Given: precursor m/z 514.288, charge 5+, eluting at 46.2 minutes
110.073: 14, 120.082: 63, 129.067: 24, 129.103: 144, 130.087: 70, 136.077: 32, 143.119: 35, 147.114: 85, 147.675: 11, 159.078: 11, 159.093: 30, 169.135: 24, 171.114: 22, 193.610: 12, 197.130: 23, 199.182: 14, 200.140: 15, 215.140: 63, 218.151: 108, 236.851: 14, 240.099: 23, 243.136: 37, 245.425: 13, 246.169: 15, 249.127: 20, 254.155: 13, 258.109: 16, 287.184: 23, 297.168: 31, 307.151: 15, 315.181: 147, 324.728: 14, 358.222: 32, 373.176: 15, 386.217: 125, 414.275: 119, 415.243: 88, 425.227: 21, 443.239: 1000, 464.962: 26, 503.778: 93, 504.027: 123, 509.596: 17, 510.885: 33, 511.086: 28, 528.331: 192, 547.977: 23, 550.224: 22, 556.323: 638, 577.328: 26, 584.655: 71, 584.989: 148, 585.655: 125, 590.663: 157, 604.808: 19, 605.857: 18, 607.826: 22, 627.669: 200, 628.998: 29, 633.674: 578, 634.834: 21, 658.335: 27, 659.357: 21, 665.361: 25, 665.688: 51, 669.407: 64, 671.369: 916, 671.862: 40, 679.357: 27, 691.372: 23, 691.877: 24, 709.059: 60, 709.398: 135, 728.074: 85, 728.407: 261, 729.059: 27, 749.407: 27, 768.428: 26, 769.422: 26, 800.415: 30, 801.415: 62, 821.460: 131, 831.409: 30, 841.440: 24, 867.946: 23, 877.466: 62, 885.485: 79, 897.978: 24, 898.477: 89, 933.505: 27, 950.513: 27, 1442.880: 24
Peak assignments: y1 = 147.114; y2 = 218.151; y4 = 414.275; y7 = 801.415; y10^2 = 607.826; y11^2 = 671.862; y12^2 = 728.407; y13^2 = 821.460; y13^3 = 547.977; y14^2 = 885.485; y14^3 = 590.663; y15^3 = 633.674; y16^3 = 671.369; y17^3 = 709.059; y18^3 = 728.074; b3 = 315.181; b4 = 386.217; b4^2 = 193.610; b5 = 443.239; b6 = 556.323; b7 = 669.407; y1-H2O = 129.103; y1-NH3 = 130.087; y2-H2O = 200.140; b3-H2O = 297.168; b5-H2O = 425.227; a3 = 287.184; a4 = 358.222; a5 = 415.243; a6 = 528.331; parent-NH3^5 = 510.885; int(AG) = 129.067; int(GL-CO) = 143.119; int(GT) = 159.078; int(PV-CO) = 169.135; int(GL) = 171.114; int(PV) = 197.130; int(LE-CO) = 215.140; int(EQ-H2O) = 240.099; int(LE) = 243.136; int(EQ) = 258.109; imm. W = 159.093; parent-NH3^5 13C = 511.086; y17^3 13C = 709.398
Putative IDs:
* RGTAGLLEQWLKREKEEEPVAK (very high)
Mods: none | Formula: C113H187N33O35 | Calculated mass: 2566.3867 Da | Bond coverage: 14 of 21 | Protein: Abasic site processing protein HMCES (HMCES, Q96FZ2) | Position in protein: 328-349 | Protein's organism: Homo sapiens

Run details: The sample comes from Homo sapiens. The digestion used trypsin. The fragmentation method was HCD.